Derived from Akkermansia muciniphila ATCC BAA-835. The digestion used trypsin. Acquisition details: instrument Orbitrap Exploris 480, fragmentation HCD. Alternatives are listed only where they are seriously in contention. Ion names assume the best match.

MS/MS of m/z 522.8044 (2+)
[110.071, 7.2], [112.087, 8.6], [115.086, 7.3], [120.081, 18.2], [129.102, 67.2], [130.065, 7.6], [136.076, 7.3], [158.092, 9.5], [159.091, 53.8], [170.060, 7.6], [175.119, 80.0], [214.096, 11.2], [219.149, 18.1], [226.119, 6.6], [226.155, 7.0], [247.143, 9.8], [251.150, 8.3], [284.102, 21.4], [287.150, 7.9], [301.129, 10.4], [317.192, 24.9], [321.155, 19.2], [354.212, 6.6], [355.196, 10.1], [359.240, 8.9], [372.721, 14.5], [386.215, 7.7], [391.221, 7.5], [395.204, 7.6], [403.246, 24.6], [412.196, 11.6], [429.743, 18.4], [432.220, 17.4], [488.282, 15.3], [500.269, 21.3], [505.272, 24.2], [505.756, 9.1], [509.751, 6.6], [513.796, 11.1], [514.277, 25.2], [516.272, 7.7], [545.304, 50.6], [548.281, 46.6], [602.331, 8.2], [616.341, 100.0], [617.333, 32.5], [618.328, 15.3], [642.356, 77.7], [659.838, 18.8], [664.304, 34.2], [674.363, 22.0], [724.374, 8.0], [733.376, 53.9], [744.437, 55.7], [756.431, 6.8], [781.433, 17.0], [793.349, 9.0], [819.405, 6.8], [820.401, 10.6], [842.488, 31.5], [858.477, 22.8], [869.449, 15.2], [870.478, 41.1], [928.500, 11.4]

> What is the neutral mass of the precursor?
It comes to 1043.594 Da, via (m/z − 1.00728) × 2.

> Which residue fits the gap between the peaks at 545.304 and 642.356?
The step is 97.052; proline (P) has residue mass 97.053 and matches it.

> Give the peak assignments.
ion	m/z
y1	175.119
y5	545.304
y6	642.356
b2	247.143
b3	403.246
b6	674.363
b7 2+	386.215
b8	870.478
y1-NH3	158.092
y3-NH3	354.212
y7-NH3	781.433
y7-NH3 2+	391.221
y8-NH3	928.500
a2	219.149
a8	842.488
precursor-H2O 2+	513.796
R-NH3 immonium	112.087
F immonium	120.081

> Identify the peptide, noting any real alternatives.
VFRPSSPVR [fairly confident, 90%]
Looks chimeric with: WNKALDAAR [z=2] - b2 301.129, y3 317.192, y4 432.220, y6 616.341, y7 744.437, y8 858.477